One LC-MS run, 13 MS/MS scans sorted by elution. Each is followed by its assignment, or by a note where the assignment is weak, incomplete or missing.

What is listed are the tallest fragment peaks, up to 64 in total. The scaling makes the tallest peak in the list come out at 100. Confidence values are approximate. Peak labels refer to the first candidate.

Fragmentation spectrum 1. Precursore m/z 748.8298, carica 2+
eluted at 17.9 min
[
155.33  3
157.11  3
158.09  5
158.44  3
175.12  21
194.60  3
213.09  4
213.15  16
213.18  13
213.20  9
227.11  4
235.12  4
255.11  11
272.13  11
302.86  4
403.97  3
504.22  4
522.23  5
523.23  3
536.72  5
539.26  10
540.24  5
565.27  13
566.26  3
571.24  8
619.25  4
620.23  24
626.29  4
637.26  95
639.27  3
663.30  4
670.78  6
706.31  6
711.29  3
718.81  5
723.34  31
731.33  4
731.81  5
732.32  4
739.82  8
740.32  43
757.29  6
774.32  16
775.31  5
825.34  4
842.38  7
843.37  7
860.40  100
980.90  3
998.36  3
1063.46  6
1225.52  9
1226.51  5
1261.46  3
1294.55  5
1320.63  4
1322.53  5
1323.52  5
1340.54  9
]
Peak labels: 175.12 [y1 +R], 539.26 [y5], 626.29 [y6 +S], 723.34 [y7 +P], 860.40 [y8 +H], 1225.52 [y11 +YSD], 1340.54 [y12 +D], 670.78 [y12 2+], 272.13 [b2 +RD], 522.23 [b4 +YS], 637.26 [b5 +D], 774.32 [b6 +H], 536.72 [b10 2+], 1322.53 [b12 +SY], 157.11 [y1-H2O], 158.09 [y1-NH3], 706.31 [y7-NH3], 842.38 [y8-H2O], 843.37 [y8-NH3], 523.23 [y10-NH3 2+], 1323.52 [y12-NH3], 255.11 [b2-NH3], 504.22 [b4-H2O], 619.25 [b5-H2O], 620.23 [b5-NH3], 757.29 [b6-NH3], 571.24 [b11-H2O 2+], 1294.55 [a12], 739.82 [parent-H2O 2+], 740.32 [parent-NH3 2+], 235.12 [internal HP]
Suggested sequence: RDYSDHPSGGSYR (prob. 99%)

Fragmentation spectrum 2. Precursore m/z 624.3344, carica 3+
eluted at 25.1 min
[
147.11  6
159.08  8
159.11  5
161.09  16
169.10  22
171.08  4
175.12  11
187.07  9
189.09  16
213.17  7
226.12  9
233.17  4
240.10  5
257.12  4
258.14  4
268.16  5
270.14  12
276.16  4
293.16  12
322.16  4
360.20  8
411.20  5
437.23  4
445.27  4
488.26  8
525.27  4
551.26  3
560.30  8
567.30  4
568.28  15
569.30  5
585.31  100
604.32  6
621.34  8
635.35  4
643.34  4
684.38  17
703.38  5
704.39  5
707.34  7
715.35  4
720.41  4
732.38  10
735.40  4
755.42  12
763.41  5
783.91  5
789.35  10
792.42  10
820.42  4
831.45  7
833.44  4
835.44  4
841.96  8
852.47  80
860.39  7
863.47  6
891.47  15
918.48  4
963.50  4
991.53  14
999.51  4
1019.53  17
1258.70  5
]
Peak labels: 175.12 [y1 +R], 360.20 [y3 +GQ], 488.26 [y4 +Q], 585.31 [y5 +P], 293.16 [y5 2+], 684.38 [y6 +V], 755.42 [y7 +A], 852.47 [y8 +P], 792.42 [y13 2+], 841.96 [y14 2+ +V], 189.09 [b2 +TS], 635.35 [b5 +VYR[+28.0313]], 763.41 [b6 +Q], 891.47 [b7 +Q], 1019.53 [b8 +Q], 568.28 [y5-NH3], 835.44 [y8-NH3], 963.50 [y9-NH3], 783.91 [y13-NH3 2+], 833.44 [y14-NH3 2+], 171.08 [b2-H2O], 270.14 [b3-H2O], 437.23 [b7-H2O 2+], 161.09 [a2], 863.47 [a7], 991.53 [a8], 169.10 [internal PA], 226.12 [internal QP], 257.12 [internal QQ], 268.16 [internal PAV], 411.20 [internal PQGQ], 604.32 [internal YR[+28.0313]QQ]
Suggested sequence: TSVYR[+28.0313]QQQPAVPQGQR (prob. 85%)

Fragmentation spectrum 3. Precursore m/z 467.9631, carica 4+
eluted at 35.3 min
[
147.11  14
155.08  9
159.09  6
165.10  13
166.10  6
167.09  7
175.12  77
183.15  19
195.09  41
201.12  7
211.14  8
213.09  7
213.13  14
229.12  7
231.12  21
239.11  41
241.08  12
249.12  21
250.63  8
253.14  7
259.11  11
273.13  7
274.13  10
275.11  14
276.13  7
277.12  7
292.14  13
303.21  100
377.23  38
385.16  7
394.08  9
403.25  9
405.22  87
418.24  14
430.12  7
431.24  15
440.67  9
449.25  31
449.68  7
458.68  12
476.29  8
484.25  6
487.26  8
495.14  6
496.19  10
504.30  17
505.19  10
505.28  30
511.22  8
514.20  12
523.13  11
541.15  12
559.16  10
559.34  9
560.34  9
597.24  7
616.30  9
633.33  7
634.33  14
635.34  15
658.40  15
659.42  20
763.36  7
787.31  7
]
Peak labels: 175.12 [y1 +R], 303.21 [y2 +K], 418.24 [y3 +D], 505.28 [y4 +S], 253.14 [y4 2+], 787.31 [y6 +E[+23.9581]E], 458.68 [y7 2+ +E], 239.11 [b2 +HT], 449.25 [b4 +PL], 487.26 [y4-H2O], 616.30 [y5-H2O], 385.16 [y6-H2O 2+], 449.68 [y7-H2O 2+], 514.20 [y8-H2O 2+], 431.24 [b4-H2O], 559.16 [internal FEEE[+23.9581]]
Suggested sequence: HTPLVEFEEEESDKR with an aluminium ion in place of three protons (+23.958 Da); the site is not settled (prob. 90%)

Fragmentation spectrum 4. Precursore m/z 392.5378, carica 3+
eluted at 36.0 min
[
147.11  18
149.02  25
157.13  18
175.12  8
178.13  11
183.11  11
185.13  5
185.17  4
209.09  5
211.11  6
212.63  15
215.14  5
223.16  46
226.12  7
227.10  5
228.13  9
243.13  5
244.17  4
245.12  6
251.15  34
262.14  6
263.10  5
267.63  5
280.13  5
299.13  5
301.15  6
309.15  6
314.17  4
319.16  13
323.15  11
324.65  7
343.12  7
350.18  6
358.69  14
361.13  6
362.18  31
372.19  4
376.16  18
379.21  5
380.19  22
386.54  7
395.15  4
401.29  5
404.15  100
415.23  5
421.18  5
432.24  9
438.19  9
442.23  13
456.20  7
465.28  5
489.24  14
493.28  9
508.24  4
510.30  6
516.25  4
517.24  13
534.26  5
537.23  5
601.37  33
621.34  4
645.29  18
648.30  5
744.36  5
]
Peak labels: 147.11 [y1 +K], 262.14 [y2 +D], 319.16 [y3 +G], 432.24 [y4 +L], 251.15 [b2 +HI], 404.15 [b3 +E[+23.9581]], 517.24 [b4 +I], 645.29 [b5 +Q], 323.15 [b5 2+], 744.36 [b6 +V], 301.15 [y3-H2O], 223.16 [a2], 376.16 [a3], 489.24 [a4], 386.54 [parent-H2O 3+], 228.13 [internal QV], 395.15 [internal E[+23.9581]IQ]
Suggested sequence: HIEIQVLGDK and an aluminium ion in place of three protons (+23.958 Da), position not fixed by the fragments (prob. 90%)

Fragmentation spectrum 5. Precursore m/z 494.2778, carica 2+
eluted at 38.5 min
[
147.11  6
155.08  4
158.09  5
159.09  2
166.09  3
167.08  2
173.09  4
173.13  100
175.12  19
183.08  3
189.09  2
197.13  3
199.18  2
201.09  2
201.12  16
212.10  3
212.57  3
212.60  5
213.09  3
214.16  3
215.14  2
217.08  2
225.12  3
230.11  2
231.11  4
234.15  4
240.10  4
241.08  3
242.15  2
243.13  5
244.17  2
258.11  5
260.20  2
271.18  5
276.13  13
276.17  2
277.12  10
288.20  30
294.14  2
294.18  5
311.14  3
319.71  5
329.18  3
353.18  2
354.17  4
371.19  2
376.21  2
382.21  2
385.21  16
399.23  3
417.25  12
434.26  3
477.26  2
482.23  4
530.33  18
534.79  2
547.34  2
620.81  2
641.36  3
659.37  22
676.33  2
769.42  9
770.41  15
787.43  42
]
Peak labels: 175.12 [y1 +R], 288.20 [y2 +L], 417.25 [y3 +E], 530.33 [y4 +L], 659.37 [y5 +E], 787.43 [y6 +Q], 201.12 [b2 +SI], 329.18 [b3 +Q], 158.09 [y1-NH3], 271.18 [y2-NH3], 399.23 [y3-H2O], 641.36 [y5-H2O], 769.42 [y6-H2O], 770.41 [y6-NH3], 385.21 [y6-H2O 2+], 173.13 [a2], 214.16 [internal IQ-CO], 215.14 [internal EL-CO], 225.12 [internal EL-H2O], 230.11 [internal QE-CO], 240.10 [internal QE-H2O], 242.15 [internal IQ], 243.13 [internal EL], 258.11 [internal QE], 353.18 [internal IQE-H2O], 371.19 [internal IQE]
Suggested sequence: SIQELELR (prob. 99%)

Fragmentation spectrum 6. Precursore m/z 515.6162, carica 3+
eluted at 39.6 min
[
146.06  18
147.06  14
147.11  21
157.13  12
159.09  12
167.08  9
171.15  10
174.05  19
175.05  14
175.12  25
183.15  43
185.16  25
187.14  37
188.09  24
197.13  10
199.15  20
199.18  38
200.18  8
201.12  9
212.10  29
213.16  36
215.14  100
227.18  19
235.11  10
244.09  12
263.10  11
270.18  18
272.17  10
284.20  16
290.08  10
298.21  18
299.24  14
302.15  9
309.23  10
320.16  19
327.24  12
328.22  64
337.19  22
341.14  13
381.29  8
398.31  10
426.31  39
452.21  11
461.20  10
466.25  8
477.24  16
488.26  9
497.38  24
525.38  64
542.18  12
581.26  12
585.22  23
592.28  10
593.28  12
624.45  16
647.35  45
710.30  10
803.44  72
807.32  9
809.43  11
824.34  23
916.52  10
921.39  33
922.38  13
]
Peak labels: 147.11 [y1 +K], 337.19 [y2 +W[+3.9949]], 452.21 [y3 +D], 581.26 [y4 +E], 710.30 [y5 +E], 824.34 [y6 +N], 921.39 [y7 +P], 461.20 [y7 2+], 327.24 [b3 +KVV], 426.31 [b4 +V], 525.38 [b5 +V], 624.45 [b6 +V], 320.16 [y2-NH3], 807.32 [y6-NH3], 309.23 [b3-H2O], 200.18 [a2], 299.24 [a3], 398.31 [a4], 497.38 [a5], 298.21 [internal VVV], 341.14 [internal PNE], 585.22 [internal PNEED], 159.09 [imm(W)]
Suggested sequence: KVVVVVPNEEDW[+3.9949]K (prob. 90%)

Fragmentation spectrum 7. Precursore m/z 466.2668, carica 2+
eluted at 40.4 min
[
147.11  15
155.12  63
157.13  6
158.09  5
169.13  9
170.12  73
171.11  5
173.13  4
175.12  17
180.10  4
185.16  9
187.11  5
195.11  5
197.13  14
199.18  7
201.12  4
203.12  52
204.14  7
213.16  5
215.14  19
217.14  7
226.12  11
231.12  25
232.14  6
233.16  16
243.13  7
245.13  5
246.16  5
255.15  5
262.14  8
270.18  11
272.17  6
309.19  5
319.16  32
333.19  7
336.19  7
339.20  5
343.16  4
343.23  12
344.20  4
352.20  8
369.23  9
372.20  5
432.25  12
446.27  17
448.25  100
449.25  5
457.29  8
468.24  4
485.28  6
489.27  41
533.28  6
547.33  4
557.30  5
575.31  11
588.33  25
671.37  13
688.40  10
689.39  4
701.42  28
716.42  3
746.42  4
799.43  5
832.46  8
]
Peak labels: 147.11 [y1 +K], 262.14 [y2 +D], 319.16 [y3 +G], 432.25 [y4 +I], 489.27 [y5 +G], 588.33 [y6 +V], 701.42 [y7 +L], 832.46 [y8 +M], 231.12 [b2 +VM], 344.20 [b3 +L], 203.12 [a2], 270.18 [internal LVG], 343.16 [internal GIGD]
Suggested sequence: VMLVGIGDK (prob. 99%)

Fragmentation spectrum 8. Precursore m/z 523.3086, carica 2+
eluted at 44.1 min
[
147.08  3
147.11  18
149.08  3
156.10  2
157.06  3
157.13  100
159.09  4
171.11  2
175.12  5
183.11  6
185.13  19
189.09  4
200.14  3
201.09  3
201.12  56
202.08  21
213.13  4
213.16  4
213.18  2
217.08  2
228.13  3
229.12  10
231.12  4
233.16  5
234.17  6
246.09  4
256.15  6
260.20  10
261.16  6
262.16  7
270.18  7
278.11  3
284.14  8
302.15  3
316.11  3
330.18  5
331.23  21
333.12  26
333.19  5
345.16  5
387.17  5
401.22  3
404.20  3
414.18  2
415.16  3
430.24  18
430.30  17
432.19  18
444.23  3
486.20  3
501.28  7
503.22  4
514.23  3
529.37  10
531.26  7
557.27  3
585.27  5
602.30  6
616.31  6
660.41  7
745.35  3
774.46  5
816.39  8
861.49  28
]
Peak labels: 147.11 [y1 +K], 260.20 [y2 +L], 331.23 [y3 +A], 430.30 [y4 +V], 529.37 [y5 +V], 660.41 [y6 +M], 774.46 [y7 +N], 861.49 [y8 +S], 185.13 [b2 +AI], 616.31 [b6], 157.13 [a2], 171.11 [internal VA], 183.11 [internal IS-H2O], 201.12 [internal IS], 202.08 [internal SN], 231.12 [internal MV], 246.09 [internal NM], 270.18 [internal VVA], 330.18 [internal MVV], 333.12 [internal SNM], 345.16 [internal NMV], 401.22 [internal MVVA], 432.19 [internal SNMV], 444.23 [internal NMVV]
Suggested sequence: AISNMVVALK (prob. 99%)

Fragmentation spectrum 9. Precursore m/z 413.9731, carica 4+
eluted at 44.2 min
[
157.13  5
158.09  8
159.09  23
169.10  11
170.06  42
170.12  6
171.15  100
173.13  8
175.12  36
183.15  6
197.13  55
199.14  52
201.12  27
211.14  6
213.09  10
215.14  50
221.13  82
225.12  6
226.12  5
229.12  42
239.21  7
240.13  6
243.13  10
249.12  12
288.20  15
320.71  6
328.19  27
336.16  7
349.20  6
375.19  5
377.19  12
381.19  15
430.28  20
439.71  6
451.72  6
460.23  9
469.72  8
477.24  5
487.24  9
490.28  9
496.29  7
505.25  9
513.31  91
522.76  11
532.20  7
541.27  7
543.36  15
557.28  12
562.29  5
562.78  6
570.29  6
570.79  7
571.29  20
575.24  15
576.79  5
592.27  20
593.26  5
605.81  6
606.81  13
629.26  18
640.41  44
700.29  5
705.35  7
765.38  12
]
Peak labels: 175.12 [y1 +R], 288.20 [y2 +L], 513.31 [y4 +PQ], 765.38 [y6 +LD[+23.9581]], 451.72 [y7 2+ +H], 487.24 [y8 2+ +A], 522.76 [y9 2+ +A], 571.29 [y10 2+ +P], 381.19 [y10 3+], 606.81 [y11 2+ +A], 199.14 [b2 +VV], 328.19 [b3 +E], 158.09 [y1-NH3], 496.29 [y4-NH3], 562.29 [y10-H2O 2+], 562.78 [y10-NH3 2+], 171.15 [a2], 240.13 [internal APA], 377.19 [internal PAAH], 490.28 [internal PAAHL], 629.26 [internal PAAHLD[+23.9581]]
Suggested sequence: VVEIAPAAHLDPQLR plus an aluminium ion in place of three protons (+23.958 Da), site not determined (prob. 90%)

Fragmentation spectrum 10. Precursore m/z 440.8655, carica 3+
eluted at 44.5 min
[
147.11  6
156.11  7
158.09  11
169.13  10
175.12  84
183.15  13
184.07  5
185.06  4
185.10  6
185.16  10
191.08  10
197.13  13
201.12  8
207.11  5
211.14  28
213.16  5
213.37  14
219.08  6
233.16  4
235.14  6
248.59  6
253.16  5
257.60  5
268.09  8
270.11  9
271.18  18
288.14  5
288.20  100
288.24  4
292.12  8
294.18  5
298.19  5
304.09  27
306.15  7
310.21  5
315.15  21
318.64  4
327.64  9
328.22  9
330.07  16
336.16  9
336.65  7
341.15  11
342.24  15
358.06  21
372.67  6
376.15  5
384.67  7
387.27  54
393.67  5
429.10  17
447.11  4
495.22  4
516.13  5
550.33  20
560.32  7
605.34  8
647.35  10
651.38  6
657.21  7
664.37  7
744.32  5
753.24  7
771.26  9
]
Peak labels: 175.12 [y1 +R], 288.20 [y2 +I], 387.27 [y3 +V], 550.33 [y4 +Y], 664.37 [y5 +N], 219.08 [b2 +M[+15.9949]A], 358.06 [b3 +D[+23.9581]], 429.10 [b4 +A], 657.21 [b6 +LD], 771.26 [b7 +N], 158.09 [y1-NH3], 271.18 [y2-NH3], 647.35 [y5-NH3], 753.24 [b7-H2O], 191.08 [a2], 330.07 [a3], 185.16 [internal VI-CO], 213.16 [internal VI]
Suggested sequence: M[+15.9949]ADALDNYVIR with an aluminium ion in place of three protons (+23.958 Da); the site is not settled (prob. 90%)

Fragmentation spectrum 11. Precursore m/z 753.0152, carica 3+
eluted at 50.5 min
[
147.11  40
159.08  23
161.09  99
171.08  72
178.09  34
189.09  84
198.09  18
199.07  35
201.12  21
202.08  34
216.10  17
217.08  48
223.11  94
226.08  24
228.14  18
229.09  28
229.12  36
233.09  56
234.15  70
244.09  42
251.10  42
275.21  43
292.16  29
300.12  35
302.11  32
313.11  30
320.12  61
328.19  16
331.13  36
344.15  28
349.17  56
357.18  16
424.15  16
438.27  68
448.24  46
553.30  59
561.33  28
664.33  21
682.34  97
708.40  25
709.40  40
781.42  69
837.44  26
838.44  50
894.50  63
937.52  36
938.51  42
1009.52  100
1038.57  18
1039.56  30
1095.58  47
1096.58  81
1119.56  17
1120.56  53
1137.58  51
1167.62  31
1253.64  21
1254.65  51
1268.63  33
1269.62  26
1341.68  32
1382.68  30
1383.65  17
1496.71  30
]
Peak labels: 147.11 [y1 +K], 275.21 [y2 +K], 438.27 [y3 +Y], 553.30 [y4 +D], 682.34 [y5 +E], 781.42 [y6 +V], 894.50 [y7 +L], 1009.52 [y8 +D], 1137.58 [y9 +Q], 1268.63 [y10 +M], 1382.68 [y11 +N], 1496.71 [y12 +N], 189.09 [b2 +TS], 664.33 [y5-H2O], 1120.56 [y9-NH3], 171.08 [b2-H2O], 300.12 [b3-NH3], 161.09 [a2], 313.11 [internal SQN[+0.9840]-H2O], 328.19 [internal DLV], 331.13 [internal SQN[+0.9840]], 344.15 [internal VED], 357.18 [internal ELN]
Suggested sequence: TSQN[+0.9840]SELNNMQDLVEDYKK (prob. 40%); TSQ[+0.9840]NSELNNMQDLVEDYKK (prob. 40%); TSQNSELNN[+0.9840]MQDLVEDYKK (prob. 5%)
Same sequence; the site is what is uncertain.

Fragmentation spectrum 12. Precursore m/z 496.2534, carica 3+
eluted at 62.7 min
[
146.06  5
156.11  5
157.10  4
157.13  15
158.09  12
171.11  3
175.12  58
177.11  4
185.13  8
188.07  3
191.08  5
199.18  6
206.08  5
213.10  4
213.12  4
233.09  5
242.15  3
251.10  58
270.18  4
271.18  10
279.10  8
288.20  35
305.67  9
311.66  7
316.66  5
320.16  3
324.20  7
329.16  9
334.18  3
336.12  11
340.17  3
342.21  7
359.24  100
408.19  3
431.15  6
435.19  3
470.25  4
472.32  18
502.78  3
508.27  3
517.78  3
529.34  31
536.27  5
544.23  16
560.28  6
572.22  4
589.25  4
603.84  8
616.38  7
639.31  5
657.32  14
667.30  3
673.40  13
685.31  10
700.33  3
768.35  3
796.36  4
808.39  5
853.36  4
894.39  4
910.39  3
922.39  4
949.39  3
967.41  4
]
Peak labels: 175.12 [y1 +R], 288.20 [y2 +L], 359.24 [y3 +A], 472.32 [y4 +L], 529.34 [y5 +G], 616.38 [y6 +S], 673.40 [y7 +G], 470.25 [y9 2+ +LE[+23.9581]], 279.10 [b2 +DY], 336.12 [b3 +G], 158.09 [y1-NH3], 271.18 [y2-NH3], 342.21 [y3-NH3], 808.39 [y8-H2O], 517.78 [y10-H2O 2+], 853.36 [b8-H2O], 251.10 [a2], 157.10 [internal GV], 157.13 [internal LA-CO], 171.11 [internal GL], 185.13 [internal LA], 242.15 [internal GLA], 270.18 [internal GVL], 320.16 [internal YGV]
Suggested sequence: DYGVLLEGSGLALR with an aluminium ion in place of three protons (+23.958 Da) (unlocalised) (prob. 90%)

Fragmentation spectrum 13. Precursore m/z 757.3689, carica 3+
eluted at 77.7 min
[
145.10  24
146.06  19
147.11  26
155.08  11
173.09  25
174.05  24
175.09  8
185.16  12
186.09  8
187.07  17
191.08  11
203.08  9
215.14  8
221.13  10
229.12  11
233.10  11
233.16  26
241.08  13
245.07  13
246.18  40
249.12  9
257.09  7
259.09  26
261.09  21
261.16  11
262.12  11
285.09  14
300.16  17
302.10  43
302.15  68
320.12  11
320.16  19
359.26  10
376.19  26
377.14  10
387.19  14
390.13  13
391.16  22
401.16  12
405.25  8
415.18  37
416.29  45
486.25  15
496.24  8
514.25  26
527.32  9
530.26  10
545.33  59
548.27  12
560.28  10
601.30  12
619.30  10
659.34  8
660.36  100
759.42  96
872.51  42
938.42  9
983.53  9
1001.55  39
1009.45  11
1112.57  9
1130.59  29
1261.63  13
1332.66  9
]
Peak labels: 147.11 [y1 +K], 246.18 [y2 +V], 359.26 [y3 +L], 416.29 [y4 +G], 545.33 [y5 +E], 660.36 [y6 +D], 759.42 [y7 +V], 872.51 [y8 +L], 1001.55 [y9 +E], 1130.59 [y10 +E], 1261.63 [y11 +M], 1332.66 [y12 +A], 527.32 [y5-H2O], 983.53 [y9-H2O], 1112.57 [y10-H2O], 175.09 [internal AM-CO], 187.07 [internal DA], 203.08 [internal AM], 221.13 [internal TF-CO], 229.12 [internal LD], 233.10 [internal ME-CO], 233.16 [internal FL-CO], 241.08 [internal EE-H2O], 245.07 [internal DE], 249.12 [internal TF], 259.09 [internal EE], 261.09 [internal ME], 261.16 [internal FL], 300.16 [internal LDA], 302.10 [internal DEG], 376.19 [internal FLD], 390.13 [internal MEE], 401.16 [internal VDEG], 415.18 [internal DEGL]
Suggested sequence: GTFLDAW[+15.9949]EAMEELVDEGLVK as its M+2 isotope (prob. 55%); GTFLDAWEAM[+15.9949]EELVDEGLVK as its M+2 isotope (prob. 45%)
Same sequence; the site is what is uncertain.

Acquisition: Material from Homo sapiens was analysed. Doxycycline-induced TurboID-GR A549 cells biotin-labelled 2 h with ligand; RIPA lysis, streptavidin sepharose pull-down, on-bead trypsin digestion, C18 cleanup; nanoLC (Aurora C18, 90 min) Q Exactive HF, DDA top-12, label-free. Sample details: strain: A549; material: cells; extract: streptavidin pull-down of biotinylated proteins. Proteolytic enzyme: trypsin. Mass spectrometer Q Exactive HF, fragmentation HCD.